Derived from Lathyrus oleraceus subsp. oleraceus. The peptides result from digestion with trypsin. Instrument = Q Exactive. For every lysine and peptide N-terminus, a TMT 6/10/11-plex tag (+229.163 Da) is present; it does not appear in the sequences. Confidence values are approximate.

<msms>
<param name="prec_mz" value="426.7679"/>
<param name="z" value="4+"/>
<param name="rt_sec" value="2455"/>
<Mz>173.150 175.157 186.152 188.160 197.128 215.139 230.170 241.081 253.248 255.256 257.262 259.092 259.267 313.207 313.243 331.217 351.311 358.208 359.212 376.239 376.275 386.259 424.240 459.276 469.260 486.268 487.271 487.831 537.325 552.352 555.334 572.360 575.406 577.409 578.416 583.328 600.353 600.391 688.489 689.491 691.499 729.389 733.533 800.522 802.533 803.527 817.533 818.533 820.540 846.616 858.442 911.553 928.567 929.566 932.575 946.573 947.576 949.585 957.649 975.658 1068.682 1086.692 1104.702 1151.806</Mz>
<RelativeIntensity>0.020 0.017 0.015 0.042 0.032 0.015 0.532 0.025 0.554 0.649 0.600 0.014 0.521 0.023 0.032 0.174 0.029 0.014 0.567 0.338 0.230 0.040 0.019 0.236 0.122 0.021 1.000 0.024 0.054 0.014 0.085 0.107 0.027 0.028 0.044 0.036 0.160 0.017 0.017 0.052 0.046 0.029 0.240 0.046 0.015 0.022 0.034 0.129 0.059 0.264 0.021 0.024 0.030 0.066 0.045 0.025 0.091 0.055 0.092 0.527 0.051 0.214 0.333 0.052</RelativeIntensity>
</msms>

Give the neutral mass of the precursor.
Computed: 1703.042 Da. Method: (m/z − 1.00728) × 4.

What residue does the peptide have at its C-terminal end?
K, lysine.

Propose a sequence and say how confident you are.
* EQIEELKK (prob. 99%)

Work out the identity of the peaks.
  376.275 y1
  733.533 y2
  846.616 y3
  975.658 y4
  1104.702 y5
  359.212 b1
  487.271 b2
  600.353 b3
  858.442 b5
  957.649 y4-H2O
  1086.692 y5-H2O
  600.391 y6-H2O²⁺
  469.260 b2-H2O
  583.328 b3-NH3
  331.217 a1
  459.276 a2
  572.360 a3
  241.081 internal EE-H2O
  259.092 internal EE
  230.170 cleaved tag

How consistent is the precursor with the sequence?
The theoretical m/z is 426.7682, which gives an error of -0.7 ppm.

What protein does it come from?
Convicilin (cvc, Q9M3X6, Pisum sativum), residues 388 to 395.

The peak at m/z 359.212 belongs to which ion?
Ion b1 is the peak at m/z 359.212: the first residue (E), charge 1+.

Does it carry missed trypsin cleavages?
Uncut after K7; total 1.